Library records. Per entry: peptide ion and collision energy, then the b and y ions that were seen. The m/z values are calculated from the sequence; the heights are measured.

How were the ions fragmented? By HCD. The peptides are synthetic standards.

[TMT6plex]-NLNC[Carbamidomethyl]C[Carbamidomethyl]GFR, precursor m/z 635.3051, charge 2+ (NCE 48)
x=344.213 y=1000 <b1>
x=175.119 y=730 <y1>
x=571.340 y=530 <b3>
x=457.297 y=500 <b2>
x=379.209 y=200 <y3>
x=731.371 y=100 <b4>
x=539.240 y=80 <y4>
x=699.270 y=80 <y5>
x=926.397 y=60 <y7>
x=322.187 y=50 <y2>
x=813.313 y=50 <y6>

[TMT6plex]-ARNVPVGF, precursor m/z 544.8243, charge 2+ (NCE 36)
x=384.240 y=1000 <b5^2>
x=166.086 y=390 <y1>
x=223.108 y=325 <y2>
x=419.229 y=325 <y4>
x=433.774 y=325 <b6^2>
x=335.714 y=312 <b4^2>
x=670.420 y=286 <b4>
x=462.285 y=195 <b7^2>
x=571.351 y=195 <b3>
x=866.541 y=130 <b6>
x=923.562 y=104 <b7>
x=767.473 y=78 <b5>
x=457.308 y=65 <b2>
x=788.441 y=65 <y7>
x=301.207 y=52 <b1>
x=322.176 y=52 <y3>
x=518.297 y=52 <y5>

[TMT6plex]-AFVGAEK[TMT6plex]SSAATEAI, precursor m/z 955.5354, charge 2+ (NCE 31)
x=854.470 y=1000 <b13^2>
x=301.207 y=130 <b1>
x=448.276 y=110 <b2>
x=547.344 y=110 <b3>
x=703.906 y=100 <b10^2>
x=668.387 y=70 <b9^2>
x=581.355 y=50 <b7^2>
x=804.445 y=50 <b6>
x=624.871 y=40 <b8^2>
x=1363.727 y=40 <y12>
x=604.366 y=30 <b4>
x=675.403 y=30 <b5>
x=1106.625 y=30 <y9>
x=1462.795 y=20 <y13>
x=1609.864 y=20 <y14>
x=1235.668 y=10 <y10>

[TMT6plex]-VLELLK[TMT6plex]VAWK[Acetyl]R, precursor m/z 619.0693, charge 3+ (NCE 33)
x=763.985 y=1000 <y10^2>
x=662.952 y=950 <b8^2>
x=577.899 y=870 <b6^2>
x=841.044 y=740 <b10^2>
x=175.119 y=720 <y1>
x=627.433 y=630 <b7^2>
x=755.992 y=610 <b9^2>
x=642.921 y=490 <y8^2>
x=329.239 y=410 <b1>
x=571.365 y=290 <b3>
x=602.341 y=240 <y4>
x=442.323 y=220 <b2>
x=529.837 y=180 <y6^2>
x=701.409 y=170 <y5>
x=684.449 y=150 <b4>
x=797.533 y=150 <b5>

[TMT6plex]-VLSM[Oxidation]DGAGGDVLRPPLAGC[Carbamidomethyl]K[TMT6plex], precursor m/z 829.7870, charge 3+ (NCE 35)
x=971.555 y=1000 <y7>
x=329.239 y=840 <b1>
x=848.972 y=780 <y15^2>
x=376.276 y=730 <y1>
x=670.408 y=710 <y10^2>
x=442.323 y=500 <b2>
x=486.281 y=330 <y7^2>
x=529.355 y=250 <b3>
x=664.365 y=240 <y4>
x=874.502 y=240 <y6>
x=593.328 y=230 <y3>
x=906.485 y=160 <y16^2>
x=948.017 y=130 <b17^2>
x=784.943 y=100 <y13^2>
x=777.449 y=90 <y5>
x=791.417 y=90 <b5>
x=1148.546 y=80 <b10>
x=727.921 y=70 <y11^2>
x=758.903 y=70 <b13^2>
x=437.755 y=60 <y6^2>
x=536.306 y=60 <y2>
x=564.331 y=60 <y8^2>
x=620.873 y=50 <y9^2>
x=912.498 y=50 <b16^2>
x=1568.878 y=50 <y13>
x=756.432 y=40 <y12^2>
x=919.476 y=40 <b7>
x=1080.061 y=30 <y19^2>
x=1127.656 y=30 <y8>
x=1696.937 y=30 <y15>
x=676.390 y=20 <b4>